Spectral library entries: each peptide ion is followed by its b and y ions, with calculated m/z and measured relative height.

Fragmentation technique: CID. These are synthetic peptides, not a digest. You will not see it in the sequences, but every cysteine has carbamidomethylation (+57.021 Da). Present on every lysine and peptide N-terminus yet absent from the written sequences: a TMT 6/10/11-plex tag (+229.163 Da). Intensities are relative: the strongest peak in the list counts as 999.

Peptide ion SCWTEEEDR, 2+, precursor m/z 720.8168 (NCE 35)
1266.515 : 999 "b8"
1151.488 : 709 "b7"
893.402 : 639 "b5"
1022.445 : 549 "b6"
548.231 : 440 "y4"
290.146 : 430 "y2"
419.188 : 270 "y3"
764.360 : 200 "b4"
1124.431 : 180 "y8"
964.401 : 170 "y7"
663.312 : 160 "b3"
477.233 : 150 "b2"
778.321 : 110 "y6"
317.202 : 90 "b1"
677.274 : 50 "y5"
274.619 : 10 "y4(2+)"

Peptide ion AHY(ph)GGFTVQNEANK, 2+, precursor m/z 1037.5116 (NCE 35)
376.276 : 999 "y1"
887.412 : 599 "y13(2+)"
932.500 : 509 "y6"
942.407 : 440 "b6"
561.356 : 280 "y3"
1393.727 : 260 "y11"
490.319 : 250 "y2"
1132.616 : 230 "y8"
690.398 : 210 "y4"
804.441 : 210 "y5"
1698.747 : 200 "b13"
681.296 : 190 "b3"
1513.667 : 190 "b11"
668.857 : 170 "y10(2+)"
795.339 : 170 "b5"
1584.705 : 160 "b12"
1336.706 : 150 "y10"
438.266 : 130 "b2"
640.346 : 120 "y9(2+)"
849.877 : 120 "b13(2+)"
1142.523 : 120 "b8"
757.337 : 100 "b11(2+)"
1270.582 : 100 "b9"
1636.757 : 100 "y12"
1773.816 : 100 "y13"
738.317 : 90 "b4"
792.856 : 90 "b12(2+)"
1279.684 : 90 "y9"
1384.625 : 80 "b10"
692.816 : 70 "b10(2+)"
301.207 : 50 "b1"
697.367 : 50 "y11(2+)"
516.288 : 40 "y7(2+)"
1043.455 : 40 "b7"
522.231 : 20 "b7(2+)"
566.812 : 20 "y8(2+)"
571.765 : 20 "b8(2+)"
1031.568 : 20 "y7"

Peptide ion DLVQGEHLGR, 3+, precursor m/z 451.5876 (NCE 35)
557.350 : 999 "b3"
668.347 : 739 "y6"
482.283 : 679 "y4"
345.197 : 659 "b1"
458.281 : 569 "b2"
504.769 : 500 "b7(2+)"
241.645 : 370 "y4(2+)"
334.677 : 270 "y6(2+)"
232.140 : 240 "y2"
871.472 : 230 "b6"
685.408 : 220 "b4"
742.430 : 160 "b5"
796.406 : 160 "y7"
611.326 : 120 "y5"
561.311 : 110 "b8(2+)"
398.707 : 70 "y7(2+)"
589.822 : 60 "b9(2+)"
175.119 : 40 "y1"
306.167 : 30 "y5(2+)"

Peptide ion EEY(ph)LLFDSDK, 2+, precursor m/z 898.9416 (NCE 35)
578.335 : 999 "y3"
376.276 : 979 "y1"
1219.549 : 939 "b7"
1421.608 : 669 "b9"
840.430 : 649 "y5"
957.453 : 400 "b5"
693.362 : 310 "y4"
844.369 : 300 "b4"
1104.522 : 250 "b6"
953.514 : 220 "y6"
359.213 : 200 "b1"
488.255 : 170 "b2"
731.285 : 170 "b3"
1066.598 : 140 "y7"
1309.628 : 130 "y8"
491.303 : 70 "y2"
1438.670 : 60 "y9"
1306.581 : 40 "b8"
477.261 : 20 "y6(2+)"
533.803 : 20 "y7(2+)"
655.318 : 20 "y8(2+)"
719.839 : 20 "y9(2+)"

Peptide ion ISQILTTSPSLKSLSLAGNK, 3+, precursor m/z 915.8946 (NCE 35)
837.022 : 999 "y12(2+)"
864.537 : 641 "b12(2+)"
1202.215 : 597 "y19(2+)"
671.429 : 537 "b4"
880.538 : 522 "y13(2+)"
1038.127 : 522 "y16(2+)"
818.493 : 507 "y6"
784.513 : 477 "b5"
981.585 : 477 "y15(2+)"
558.345 : 403 "b3"
618.377 : 403 "y4"
1018.609 : 388 "y8"
547.340 : 343 "y3"
931.062 : 343 "y14(2+)"
931.577 : 298 "y7"
1100.172 : 283 "b17(2+)"
964.595 : 268 "b14(2+)"
885.561 : 239 "b6"
1094.669 : 239 "y17(2+)"
731.461 : 224 "y5"
688.437 : 209 "y9(2+)"
1008.111 : 209 "b15(2+)"
1073.640 : 194 "b8"
1064.653 : 179 "b16(2+)"
343.254 : 164 "b1"
986.608 : 164 "b7"
1673.036 : 134 "y12"
376.276 : 104 "y1"
430.286 : 104 "b2"
1158.699 : 104 "y18(2+)"
1185.704 : 104 "b19(2+)"
1375.867 : 104 "y9"
744.979 : 89 "y10(2+)"
490.319 : 75 "y2"
1128.683 : 75 "b18(2+)"
1257.725 : 60 "b10"
1370.809 : 60 "b11"
1760.068 : 45 "y13"
788.495 : 30 "y11(2+)"
1170.693 : 30 "b9"
1488.951 : 30 "y10"
1575.983 : 30 "y11"
1861.116 : 30 "y14"
1962.164 : 30 "y15"

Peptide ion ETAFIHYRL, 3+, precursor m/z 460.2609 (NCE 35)
588.325 : 999 "y4"
678.366 : 819 "b4"
294.666 : 709 "y4(2+)"
531.298 : 430 "b3"
791.450 : 430 "b5"
351.208 : 190 "y5(2+)"
701.409 : 150 "y5"
424.742 : 70 "y6(2+)"
288.203 : 40 "y2"
359.213 : 40 "b1"
464.758 : 40 "b6(2+)"
510.785 : 30 "y8(2+)"
546.290 : 20 "b7(2+)"
848.478 : 20 "y6"

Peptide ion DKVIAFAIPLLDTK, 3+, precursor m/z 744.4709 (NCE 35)
659.403 : 999 "y10(2+)"
915.571 : 789 "y6"
602.379 : 669 "b7(2+)"
458.289 : 230 "y6(2+)"
477.323 : 180 "y2"
715.945 : 180 "y11(2+)"
592.350 : 160 "y3"
878.045 : 160 "b12(2+)"
1316.834 : 160 "b8"
566.860 : 150 "b6(2+)"
705.434 : 150 "y4"
944.108 : 150 "y13(2+)"
1317.798 : 110 "y10"
820.531 : 90 "b11(2+)"
345.197 : 70 "b1"
376.276 : 70 "y1"
763.989 : 70 "b10(2+)"
493.326 : 60 "b5(2+)"
914.608 : 50 "b4"
1028.655 : 50 "y7"
818.518 : 40 "y5"
514.831 : 30 "y7(2+)"
707.447 : 30 "b9(2+)"
1203.750 : 30 "b7"
1246.761 : 30 "y9"
702.455 : 20 "b2"
928.568 : 20 "b13(2+)"
1099.692 : 20 "y8"
401.265 : 10 "b3(2+)"
623.884 : 10 "y9(2+)"

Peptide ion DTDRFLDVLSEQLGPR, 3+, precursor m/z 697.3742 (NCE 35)
546.780 : 999 "b7(2+)"
998.563 : 480 "y9"
765.425 : 320 "y13(2+)"
561.272 : 220 "b3"
652.856 : 200 "b9(2+)"
873.463 : 200 "y15(2+)"
760.893 : 170 "b11(2+)"
909.975 : 160 "b14(2+)"
786.410 : 140 "y7"
899.495 : 130 "y8"
570.336 : 120 "y5"
824.923 : 90 "b12(2+)"
881.465 : 90 "b13(2+)"
359.190 : 80 "b4(2+)"
489.266 : 80 "b6(2+)"
596.314 : 80 "b8(2+)"
345.197 : 70 "b1"
958.502 : 70 "b15(2+)"
329.193 : 40 "y3"
442.277 : 40 "y4"
1113.590 : 40 "y10"
432.724 : 30 "b5(2+)"
557.299 : 30 "y10(2+)"
864.441 : 30 "b5"
1092.552 : 30 "b7"
1373.742 : 30 "y12"
446.245 : 20 "b2"
717.373 : 20 "b4"
822.939 : 20 "y14(2+)"
1226.674 : 20 "y11"
977.525 : 10 "b6"

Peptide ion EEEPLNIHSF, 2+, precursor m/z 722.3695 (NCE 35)
639.830 : 999 "b9(2+)"
1054.562 : 929 "b7"
596.314 : 819 "b8(2+)"
941.478 : 370 "b6"
617.304 : 290 "y5"
827.441 : 190 "y7"
390.177 : 170 "y3"
488.255 : 50 "b2"
503.261 : 30 "y4"
359.213 : 20 "b1"
956.484 : 20 "y8"
253.118 : 10 "y2"
1191.621 : 10 "b8"

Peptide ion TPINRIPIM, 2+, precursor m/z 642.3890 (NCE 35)
953.560 : 999 "y8"
567.863 : 539 "b8(2+)"
406.253 : 390 "b5(2+)"
331.218 : 350 "b1"
511.321 : 150 "b7(2+)"
462.795 : 130 "b6(2+)"
360.195 : 120 "y3"
541.355 : 100 "b3"
924.583 : 80 "b6"
811.499 : 60 "b5"
473.279 : 40 "y4"
477.284 : 40 "y8(2+)"
743.423 : 40 "y6"
629.380 : 30 "y5"
655.398 : 30 "b4"
263.142 : 20 "y2"
372.215 : 20 "y6(2+)"
856.507 : 20 "y7"
1134.720 : 20 "b8"
428.271 : 10 "b2"

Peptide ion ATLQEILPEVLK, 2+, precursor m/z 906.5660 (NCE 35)
814.524 : 999 "y5"
998.608 : 769 "b7"
885.524 : 500 "b6"
772.440 : 400 "b5"
927.608 : 340 "y6"
1040.692 : 220 "y7"
376.276 : 150 "y1"
643.398 : 150 "b4"
1169.734 : 140 "y8"
588.428 : 130 "y3"
489.360 : 120 "y2"
1297.793 : 120 "y9"
515.339 : 100 "b3"
1224.704 : 100 "b9"
402.255 : 80 "b2"
1436.856 : 80 "b11"
1511.925 : 80 "y11"
1323.772 : 70 "b10"
1410.877 : 70 "y10"
301.207 : 40 "b1"
717.471 : 30 "y4"